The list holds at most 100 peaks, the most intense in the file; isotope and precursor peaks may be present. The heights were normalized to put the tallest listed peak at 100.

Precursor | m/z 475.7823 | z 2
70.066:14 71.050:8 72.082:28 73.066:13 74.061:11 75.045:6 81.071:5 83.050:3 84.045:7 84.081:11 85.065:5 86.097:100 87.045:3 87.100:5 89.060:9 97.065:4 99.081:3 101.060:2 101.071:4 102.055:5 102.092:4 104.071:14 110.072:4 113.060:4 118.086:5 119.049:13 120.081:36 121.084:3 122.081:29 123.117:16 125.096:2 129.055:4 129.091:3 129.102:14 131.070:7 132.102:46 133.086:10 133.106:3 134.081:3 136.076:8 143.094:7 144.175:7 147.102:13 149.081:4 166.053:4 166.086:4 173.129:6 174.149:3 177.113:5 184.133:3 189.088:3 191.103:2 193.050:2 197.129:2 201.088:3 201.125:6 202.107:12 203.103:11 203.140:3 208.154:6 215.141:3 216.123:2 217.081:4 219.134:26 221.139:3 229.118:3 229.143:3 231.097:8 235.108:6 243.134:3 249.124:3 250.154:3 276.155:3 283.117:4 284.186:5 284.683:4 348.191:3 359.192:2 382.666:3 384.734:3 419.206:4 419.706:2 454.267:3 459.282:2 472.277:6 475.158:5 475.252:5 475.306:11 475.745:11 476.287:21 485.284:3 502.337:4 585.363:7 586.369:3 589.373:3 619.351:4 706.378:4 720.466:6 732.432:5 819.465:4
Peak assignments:
- y1 +L, 132.10
- y2 +S, 219.13
- y6, 720.47
- b2 +TE, 231.10
- b3 +K, 359.19
- b4 +L, 472.28
- b5 +I, 585.36
- b6 +F, 732.43
- b7 +S, 819.47
- y2-18, 201.13
- y3-18, 348.19
- b4-18, 454.27
- a1, 74.06
- a2, 203.10
- KLIF internal, 502.34
- imm E-18, 84.05
- imm K-17, 84.08
- imm L/I, 86.10
- imm E, 102.06
- imm F, 120.08
- imm L/I isotope, 87.10
- imm F isotope, 121.08
- y1 isotope, 133.11
- b5 isotope, 586.37
Rank 1: TEKLIFSL
Probability: 0.99
PTMs: none; Error: +1.7 ppm; Bond coverage: 6 of 7; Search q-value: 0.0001; Source protein: Plasma membrane ascorbate-dependent reductase CYBRD1 (CYBRD1, Q53TN4); Observed mass: 949.550 Da; Stretches of unproven order: T1-E2

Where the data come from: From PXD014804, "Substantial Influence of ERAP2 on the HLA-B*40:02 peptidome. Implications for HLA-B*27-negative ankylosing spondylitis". Sample source (organism): Homo sapiens. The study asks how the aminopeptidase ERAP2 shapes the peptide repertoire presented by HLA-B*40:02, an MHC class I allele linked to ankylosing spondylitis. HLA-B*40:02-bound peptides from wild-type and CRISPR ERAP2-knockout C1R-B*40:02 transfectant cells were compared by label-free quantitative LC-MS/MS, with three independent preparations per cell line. Sample details: strain: HMy2.C1R transfected with HLA-B*40:02; material: B lymphoblastoid cells; extract: HLA class I-bound peptides (W6/32 immunoaffinity, acid elution). Data were acquired on peptides that had not been treated with a protease. Peptides were fragmented with HCD and the spectra were recorded on Q Exactive.